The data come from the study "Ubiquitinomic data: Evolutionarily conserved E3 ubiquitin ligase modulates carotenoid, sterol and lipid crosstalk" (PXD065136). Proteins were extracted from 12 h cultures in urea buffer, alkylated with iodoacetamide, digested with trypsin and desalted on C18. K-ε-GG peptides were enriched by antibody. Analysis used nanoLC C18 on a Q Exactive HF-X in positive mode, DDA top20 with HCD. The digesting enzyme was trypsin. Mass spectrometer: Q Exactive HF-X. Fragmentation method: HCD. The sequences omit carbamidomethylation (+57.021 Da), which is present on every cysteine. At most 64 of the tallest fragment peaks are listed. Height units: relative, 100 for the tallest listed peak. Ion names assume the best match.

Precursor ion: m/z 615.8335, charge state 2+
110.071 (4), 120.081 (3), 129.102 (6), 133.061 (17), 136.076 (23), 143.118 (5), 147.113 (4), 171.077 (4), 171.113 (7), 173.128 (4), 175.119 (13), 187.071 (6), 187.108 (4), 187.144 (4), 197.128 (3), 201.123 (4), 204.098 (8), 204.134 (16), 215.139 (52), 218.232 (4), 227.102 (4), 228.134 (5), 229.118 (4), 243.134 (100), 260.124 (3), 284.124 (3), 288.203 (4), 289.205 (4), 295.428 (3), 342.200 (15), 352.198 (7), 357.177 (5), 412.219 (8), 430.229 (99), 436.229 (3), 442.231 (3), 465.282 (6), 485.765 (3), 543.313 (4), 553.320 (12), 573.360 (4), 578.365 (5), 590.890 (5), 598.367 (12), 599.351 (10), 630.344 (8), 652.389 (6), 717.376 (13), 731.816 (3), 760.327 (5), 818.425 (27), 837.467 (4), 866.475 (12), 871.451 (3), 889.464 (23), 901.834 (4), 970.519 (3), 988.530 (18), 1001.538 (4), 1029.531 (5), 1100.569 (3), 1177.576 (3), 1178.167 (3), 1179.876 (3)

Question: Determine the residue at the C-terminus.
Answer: Lysine, written K.

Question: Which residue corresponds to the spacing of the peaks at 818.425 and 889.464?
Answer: For a gap of 71.039, the match is alanine (A), with residue mass 71.037.

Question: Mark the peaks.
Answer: 147.113 y1, 204.134 y2, 430.229 y4, 543.313 y5, 630.344 y6, 717.376 y7, 818.425 y8, 889.464 y9, 988.530 y10, 243.134 b2, 342.200 b3, 129.102 y1-H2O, 187.108 y2-NH3, 412.219 y4-H2O, 871.451 y9-H2O, 436.229 y9-H2O²⁺, 970.519 y10-H2O, 485.765 y10-H2O²⁺, 215.139 a2, 143.118 VA-CO internal, 171.113 VA internal, 173.128 SI-CO internal, 187.071 EG internal, 201.123 SI internal, 227.102 PE internal, 229.118 EV internal, 260.124 ATS internal, 284.124 PEG internal

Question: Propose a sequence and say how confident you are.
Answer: LEVATSSIPEGK, 99%

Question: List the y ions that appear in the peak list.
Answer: y1, y2, y4, y5, y6, y7, y8, y9 and y10.

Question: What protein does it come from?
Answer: Cytochrome b-c1 complex subunit Rieske, mitochondrial (A0A0F7SN54), residues 151 to 162.

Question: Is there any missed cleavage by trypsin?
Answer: Count: 0.